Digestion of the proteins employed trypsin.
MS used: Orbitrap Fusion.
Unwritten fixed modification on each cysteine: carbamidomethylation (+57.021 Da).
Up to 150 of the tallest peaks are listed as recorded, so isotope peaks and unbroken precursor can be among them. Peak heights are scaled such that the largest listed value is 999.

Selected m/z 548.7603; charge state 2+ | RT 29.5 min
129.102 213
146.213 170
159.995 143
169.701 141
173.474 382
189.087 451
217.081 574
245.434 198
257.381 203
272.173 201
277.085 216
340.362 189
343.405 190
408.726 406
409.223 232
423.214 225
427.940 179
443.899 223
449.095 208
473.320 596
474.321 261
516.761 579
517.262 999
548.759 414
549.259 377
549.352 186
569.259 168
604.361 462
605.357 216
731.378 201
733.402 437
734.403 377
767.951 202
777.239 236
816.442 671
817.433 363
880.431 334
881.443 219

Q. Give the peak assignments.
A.
473.32 y4
604.36 y5
733.40 y6
880.43 y7
217.08 b2
129.10 y1-H2O
816.44 y7-CH4SO
189.09 a2
516.76 precursor-CH4SO(2+)
548.76 precursor(2+)
474.32 y4+i
549.26 precursor(2+)+i
734.40 y6+i

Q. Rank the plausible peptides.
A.
#1 SEM[+15.9949]EMGLRK | 0.99

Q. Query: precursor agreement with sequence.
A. The error is +0.7 ppm relative to the theoretical m/z of 548.7599.

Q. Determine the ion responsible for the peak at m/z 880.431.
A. The ion y7 gives the peak at m/z 880.431; it corresponds to the last 7 residues (MEMGLRK), charge 1+.